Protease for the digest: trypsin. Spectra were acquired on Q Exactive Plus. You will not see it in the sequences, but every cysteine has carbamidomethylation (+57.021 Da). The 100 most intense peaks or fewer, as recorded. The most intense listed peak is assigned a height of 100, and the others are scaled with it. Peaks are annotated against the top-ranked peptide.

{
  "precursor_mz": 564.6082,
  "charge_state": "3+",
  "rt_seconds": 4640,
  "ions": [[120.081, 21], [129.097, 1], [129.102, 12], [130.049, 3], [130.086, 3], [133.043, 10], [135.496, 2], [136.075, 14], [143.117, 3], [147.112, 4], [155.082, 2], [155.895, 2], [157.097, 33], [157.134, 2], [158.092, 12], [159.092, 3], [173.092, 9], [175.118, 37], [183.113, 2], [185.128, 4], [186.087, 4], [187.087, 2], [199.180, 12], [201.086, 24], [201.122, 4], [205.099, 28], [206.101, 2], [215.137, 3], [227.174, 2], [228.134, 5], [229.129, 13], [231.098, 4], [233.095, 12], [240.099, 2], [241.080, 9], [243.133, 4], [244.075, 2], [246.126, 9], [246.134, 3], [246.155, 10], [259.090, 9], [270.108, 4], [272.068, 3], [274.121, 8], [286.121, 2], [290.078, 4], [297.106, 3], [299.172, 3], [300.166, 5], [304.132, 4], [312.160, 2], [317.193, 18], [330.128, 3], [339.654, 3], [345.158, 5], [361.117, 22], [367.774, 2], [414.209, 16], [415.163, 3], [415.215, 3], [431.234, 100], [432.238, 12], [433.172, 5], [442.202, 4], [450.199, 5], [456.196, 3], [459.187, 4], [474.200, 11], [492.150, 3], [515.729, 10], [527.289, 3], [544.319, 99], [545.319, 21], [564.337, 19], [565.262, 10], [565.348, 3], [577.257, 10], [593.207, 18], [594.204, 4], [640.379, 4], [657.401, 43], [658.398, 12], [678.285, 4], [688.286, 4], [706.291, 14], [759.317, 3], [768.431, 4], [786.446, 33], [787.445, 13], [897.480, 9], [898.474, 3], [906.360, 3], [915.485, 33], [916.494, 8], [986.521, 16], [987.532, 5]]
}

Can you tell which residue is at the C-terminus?
R (arginine).

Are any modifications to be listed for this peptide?
No modifications to list.

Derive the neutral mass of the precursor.
1690.803 Da [(m/z − 1.00728) × 3].

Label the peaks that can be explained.
175.118: y1 +R
246.155: y2 +A
317.193: y3 +A
431.234: y4 +N
544.319: y5 +I
657.401: y6 +L
786.446: y7 +E
915.485: y8 +E
986.521: y9 +A
233.095: b2 +TM
304.132: b3 +A
433.172: b4 +E
593.207: b5 +C
706.291: b6 +L
906.360: b8 +AE
158.092: y1-NH3
229.129: y2-NH3
300.166: y3-NH3
414.209: y4-NH3
527.289: y5-NH3
640.379: y6-NH3
768.431: y7-H2O
897.480: y8-H2O
286.121: b3-H2O
415.163: b4-H2O
759.317: b7-H2O
205.099: a2
157.134: LA-CO internal
173.092: AE-CO internal
185.128: LA internal
186.087: NA internal
199.180: LI-CO internal
201.086: AE internal
215.137: EL-CO internal
227.174: LI internal
228.134: IN internal
231.098: EE-CO internal
241.080: EE-H2O internal
243.133: EL internal
246.126: CL-CO internal
259.090: EE internal
272.068: EC-H2O internal
274.121: CL internal
290.078: EC internal
299.172: INA internal
330.128: AEE internal
345.158: CLA internal
361.117: AEC internal
474.200: AECL internal
133.043: imm C(cam)
206.101: a2 M+1
415.215: y4-NH3 M+1
432.238: y4 M+1
545.319: y5 M+1
787.445: y7 M+1
916.494: y8 M+1
987.532: y9 M+1

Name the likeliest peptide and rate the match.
{"TMAECLAEELINAAR": 0.99}

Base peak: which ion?
Peak at m/z 431.234, assigned y4: the last 4 residues (NAAR), charge 1+.